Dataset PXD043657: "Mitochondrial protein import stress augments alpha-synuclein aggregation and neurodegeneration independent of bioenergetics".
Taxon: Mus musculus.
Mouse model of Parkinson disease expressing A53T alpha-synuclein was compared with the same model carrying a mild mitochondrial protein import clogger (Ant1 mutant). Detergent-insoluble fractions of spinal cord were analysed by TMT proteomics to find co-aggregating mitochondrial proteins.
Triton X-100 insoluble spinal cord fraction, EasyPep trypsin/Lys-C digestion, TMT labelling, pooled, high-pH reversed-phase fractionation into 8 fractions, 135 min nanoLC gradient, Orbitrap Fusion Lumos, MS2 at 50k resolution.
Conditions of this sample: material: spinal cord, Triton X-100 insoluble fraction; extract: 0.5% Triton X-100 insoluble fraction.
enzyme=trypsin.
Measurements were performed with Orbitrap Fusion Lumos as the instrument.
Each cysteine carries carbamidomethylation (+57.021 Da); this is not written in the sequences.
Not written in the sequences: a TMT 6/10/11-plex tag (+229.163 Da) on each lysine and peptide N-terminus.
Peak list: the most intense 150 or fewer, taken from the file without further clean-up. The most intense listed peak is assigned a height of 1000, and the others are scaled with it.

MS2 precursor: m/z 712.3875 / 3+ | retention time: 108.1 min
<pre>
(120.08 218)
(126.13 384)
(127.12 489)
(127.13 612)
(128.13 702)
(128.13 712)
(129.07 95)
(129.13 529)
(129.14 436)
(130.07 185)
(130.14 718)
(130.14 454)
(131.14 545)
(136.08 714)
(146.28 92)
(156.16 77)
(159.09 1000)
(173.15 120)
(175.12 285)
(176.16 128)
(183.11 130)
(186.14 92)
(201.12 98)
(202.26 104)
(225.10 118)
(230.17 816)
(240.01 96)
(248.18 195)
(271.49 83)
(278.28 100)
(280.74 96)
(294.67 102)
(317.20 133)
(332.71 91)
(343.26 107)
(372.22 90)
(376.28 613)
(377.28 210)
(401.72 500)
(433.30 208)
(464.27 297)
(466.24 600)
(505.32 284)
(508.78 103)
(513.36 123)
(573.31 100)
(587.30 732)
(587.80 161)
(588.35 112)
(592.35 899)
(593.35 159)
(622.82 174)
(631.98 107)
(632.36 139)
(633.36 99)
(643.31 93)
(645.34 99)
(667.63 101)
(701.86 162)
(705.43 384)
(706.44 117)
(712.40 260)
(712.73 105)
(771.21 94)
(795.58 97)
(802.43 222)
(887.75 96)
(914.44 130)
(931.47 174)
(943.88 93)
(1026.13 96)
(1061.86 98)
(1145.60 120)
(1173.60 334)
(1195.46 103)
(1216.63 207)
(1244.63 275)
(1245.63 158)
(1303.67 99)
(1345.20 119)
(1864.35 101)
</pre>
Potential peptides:
#1 SRDVDEIEAWISEK 99%
Precursor error: +4.4 ppm
Intensity explained: 70%
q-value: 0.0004
From protein: Spectrin alpha chain, non-erythrocytic 1 (Sptan1, P16546)
Termini: one end was not made by the enzyme
Assignments: reporter ion (126.13); reporter ion (127.12); reporter ion (127.13); reporter ion (128.13); reporter ion (128.13); reporter ion (129.13); reporter ion (129.14); reporter ion (130.14); reporter ion (130.14); reporter ion (131.14); W immonium (159.09); internal IS-H2O (183.11); internal IS (201.12); intact tag (230.17); b3 2+ (294.67); b1 (317.20); y1 (376.28); y1 13C (377.28); b5 2+ (401.72); b6 2+ (466.24); y2 (505.32); b8 2+ (587.30); b8 2+ 13C (587.80); y3 (592.35); y3 13C (593.35); b9 2+ (622.82); y4 (705.43); y4 13C (706.44); b5 (802.43); b6-NH3 (914.44); b6 (931.47); a8 (1145.60); b8 (1173.60); a9 (1216.63); b9 (1244.63); b9 13C (1245.63)